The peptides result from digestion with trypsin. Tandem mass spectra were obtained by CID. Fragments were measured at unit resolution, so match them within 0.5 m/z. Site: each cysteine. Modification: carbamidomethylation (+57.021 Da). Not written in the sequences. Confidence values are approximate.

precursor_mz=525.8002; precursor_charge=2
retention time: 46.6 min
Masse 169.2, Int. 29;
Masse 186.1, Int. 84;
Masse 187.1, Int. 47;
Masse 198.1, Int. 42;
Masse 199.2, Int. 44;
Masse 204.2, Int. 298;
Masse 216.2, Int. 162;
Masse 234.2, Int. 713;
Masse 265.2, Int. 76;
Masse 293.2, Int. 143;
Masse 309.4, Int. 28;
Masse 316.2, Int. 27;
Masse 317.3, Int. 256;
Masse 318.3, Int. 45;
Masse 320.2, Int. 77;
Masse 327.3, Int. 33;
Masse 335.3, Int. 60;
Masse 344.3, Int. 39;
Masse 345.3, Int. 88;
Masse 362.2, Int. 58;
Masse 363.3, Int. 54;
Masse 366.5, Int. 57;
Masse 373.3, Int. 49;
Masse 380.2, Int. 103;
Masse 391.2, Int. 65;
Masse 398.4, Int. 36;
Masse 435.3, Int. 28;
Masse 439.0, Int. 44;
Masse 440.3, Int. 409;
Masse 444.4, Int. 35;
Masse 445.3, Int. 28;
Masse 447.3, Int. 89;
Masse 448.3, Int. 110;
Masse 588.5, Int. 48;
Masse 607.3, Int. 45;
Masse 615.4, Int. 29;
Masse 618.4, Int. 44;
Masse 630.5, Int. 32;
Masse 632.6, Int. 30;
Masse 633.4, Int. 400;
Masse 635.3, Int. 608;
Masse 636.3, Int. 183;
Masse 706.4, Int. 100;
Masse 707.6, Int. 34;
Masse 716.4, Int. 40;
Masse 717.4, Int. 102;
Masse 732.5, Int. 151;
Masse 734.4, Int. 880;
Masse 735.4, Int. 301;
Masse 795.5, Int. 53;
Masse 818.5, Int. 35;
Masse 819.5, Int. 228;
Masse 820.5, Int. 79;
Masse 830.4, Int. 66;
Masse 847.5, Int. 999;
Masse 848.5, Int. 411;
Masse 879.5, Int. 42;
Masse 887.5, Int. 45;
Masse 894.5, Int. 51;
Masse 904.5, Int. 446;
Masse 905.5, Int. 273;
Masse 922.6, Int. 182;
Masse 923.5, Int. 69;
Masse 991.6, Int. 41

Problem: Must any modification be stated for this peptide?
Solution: Modifications to report: none.

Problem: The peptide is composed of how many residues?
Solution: 9 residues long.

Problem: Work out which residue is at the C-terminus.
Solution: Residue: lysine (K).

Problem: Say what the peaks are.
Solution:
  186.1 y2-H2O
  204.2 y2
  317.3 y3
  391.2 a3
  607.3 a5
  615.4 y6-NH3
  618.4 b5-NH3
  635.3 b5
  636.3 b5 iso1
  706.4 a6
  716.4 b6-H2O
  717.4 b6-NH3
  734.4 b6
  735.4 b6 iso1
  795.5 y7
  819.5 a7
  830.4 b7-NH3
  847.5 b7
  848.5 b7 iso1
  887.5 b8-NH3
  894.5 y8
  904.5 b8
  905.5 b8 iso1

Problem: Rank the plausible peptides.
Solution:
1) RVYSEVLGK, 99%

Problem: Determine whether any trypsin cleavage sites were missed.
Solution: Missed cleavage count: 1; located after R1.

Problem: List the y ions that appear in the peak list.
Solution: y2, y3, y7 and y8.

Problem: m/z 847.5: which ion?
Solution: You are looking at b7 at m/z 847.5, which corresponds to the first 7 residues (RVYSEVL), charge 1+.